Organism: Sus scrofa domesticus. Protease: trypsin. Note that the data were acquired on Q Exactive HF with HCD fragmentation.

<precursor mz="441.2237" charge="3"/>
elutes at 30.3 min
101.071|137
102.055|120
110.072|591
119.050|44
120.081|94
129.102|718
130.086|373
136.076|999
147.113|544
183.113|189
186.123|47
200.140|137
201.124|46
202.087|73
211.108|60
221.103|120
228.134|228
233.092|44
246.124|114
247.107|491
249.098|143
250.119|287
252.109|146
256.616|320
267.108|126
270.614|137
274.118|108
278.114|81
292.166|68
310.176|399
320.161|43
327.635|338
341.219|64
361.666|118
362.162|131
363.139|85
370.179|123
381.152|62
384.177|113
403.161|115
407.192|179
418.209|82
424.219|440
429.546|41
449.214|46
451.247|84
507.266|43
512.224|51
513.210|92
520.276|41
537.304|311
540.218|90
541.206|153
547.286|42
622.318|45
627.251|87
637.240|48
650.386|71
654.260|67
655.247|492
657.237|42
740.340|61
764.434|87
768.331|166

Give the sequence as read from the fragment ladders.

Precursor m/z 441.2237, charge 3+, neutral mass 1320.649 Da.

Start at 19.018 (water plus a proton) and follow the y series from the C-terminus:
y1 147.113: +128.095 = K
y2 310.176: +163.063 = Y
y3 424.219: +114.043 = N
y4 537.304: +113.085 = L/I
y5 650.386: +113.082 = L/I
y6 764.434: +114.048 = N
Step from the final y ion to the whole peptide (MH+): 557.22 = residues left unassigned

From these steps alone: <gap 557.22>NLLNYK. Any L could be I.

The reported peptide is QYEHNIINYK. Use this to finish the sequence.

QYEH weighs 557.223, for the gap of 557.22.
Whole peptide: calculated 1320.646 Da, measured 1320.649.

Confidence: 99%
Fragment ions: 101.07 (a1), 102.06 (immonium E), 110.07 (immonium H), 129.10 (y1-H2O), 130.09 (y1-NH3), 136.08 (immonium Y), 147.11 (y1), 200.14 (int NI-CO), 228.13 (int NI), 249.10 (int EH-H2O), 250.12 (int NY-CO), 252.11 (int HN), 267.11 (int EH), 270.61 (b4-H2O^2), 274.12 (b2-H2O), 278.11 (int NY), 292.17 (y2-H2O), 310.18 (y2), 327.64 (b5-H2O^2), 341.22 (int NII), 363.14 (int EHN-H2O), 381.15 (int EHN), 384.18 (b6-H2O^2), 403.16 (b3-H2O), 407.19 (y3-NH3), 424.22 (y3), 451.25 (y7^2), 520.28 (y4-NH3), 537.30 (y4), 540.22 (b4-H2O), 541.21 (b4-NH3), 650.39 (y5), 654.26 (b5-H2O), 655.25 (b5-NH3), 764.43 (y6), 768.33 (b6-NH3)